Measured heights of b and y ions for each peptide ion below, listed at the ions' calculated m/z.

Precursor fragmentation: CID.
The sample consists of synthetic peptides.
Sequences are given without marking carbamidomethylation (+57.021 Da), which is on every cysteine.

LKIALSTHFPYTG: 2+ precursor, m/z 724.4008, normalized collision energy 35
242.186: 10 [b2]
340.150: 2 [y3]
355.270: 10 [b3]
361.169: 1 [y6++]
364.239: 1 [b7++]
426.307: 15 [b4]
432.769: 1 [b8++]
437.203: 31 [y4]
455.209: 2 [y8++]
506.303: 4 [b9++]
539.392: 24 [b5]
547.269: 1 [y10++]
554.829: 7 [b10++]
584.271: 27 [y5]
603.811: 2 [y11++]
626.424: 9 [b6]
636.361: 77 [b11++]
667.859: 11 [y12++]
686.885: 100 [b12++]
727.471: 1 [b7]
822.378: 16 [y7]
864.530: 26 [b8]
909.410: 50 [y8]
1011.599: 84 [b9]
1022.494: 25 [y9]
1093.531: 35 [y10]
1108.651: 3 [b10]
1206.615: 47 [y11]
1271.715: 9 [b11]
1334.710: 1 [y12]

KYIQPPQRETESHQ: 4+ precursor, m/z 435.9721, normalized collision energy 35
146.586: 1 [b2++]
147.076: 2 [y1]
186.087: 1 [y3++]
203.128: 1 [b3++]
250.609: 1 [y4++]
267.158: 17 [b4++]
284.135: 1 [y2]
292.166: 2 [b2]
301.132: 1 [y5++]
315.684: 4 [b5++]
337.863: 1 [b8+++]
364.211: 1 [b6++]
365.654: 1 [y6++]
371.167: 12 [y3]
371.176: 12 [y9+++]
380.877: 5 [b9+++]
403.527: 100 [y10+++]
405.250: 16 [b3]
414.559: 9 [b10+++]
428.240: 2 [b7++]
443.704: 3 [y7++]
446.213: 2 [y11+++]
457.574: 4 [b11+++]
483.908: 1 [y12+++]
500.210: 9 [y4]
506.290: 1 [b8++]
507.734: 13 [y8++]
532.271: 9 [b13+++]
533.308: 33 [b4]
538.262: 11 [y13+++]
556.260: 60 [y9++]
570.812: 5 [b9++]
601.258: 2 [y5]
604.786: 59 [y10++]
621.336: 3 [b10++]
630.361: 2 [b5]
668.816: 1 [y11++]
685.857: 1 [b11++]
725.358: 1 [y12++]
727.414: 1 [b6]
730.300: 1 [y6]
855.472: 1 [b7]

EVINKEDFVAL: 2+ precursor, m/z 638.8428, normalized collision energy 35
203.139: 23 [y2]
229.118: 26 [b2]
302.207: 5 [y3]
342.202: 3 [b3]
357.195: 6 [b6++]
411.224: 1 [y7++]
449.276: 4 [y4]
456.245: 5 [b4]
468.245: 1 [y8++]
488.243: 5 [b8++]
524.787: 12 [y9++]
537.777: 35 [b9++]
564.303: 41 [y5]
573.295: 100 [b10++]
584.340: 6 [b5]
693.345: 3 [y6]
713.383: 3 [b6]
821.440: 4 [y7]
828.410: 5 [b7]
935.483: 12 [y8]
975.478: 11 [b8]
1048.567: 23 [y9]
1074.547: 58 [b9]
1145.584: 8 [b10]
1147.636: 1 [y10]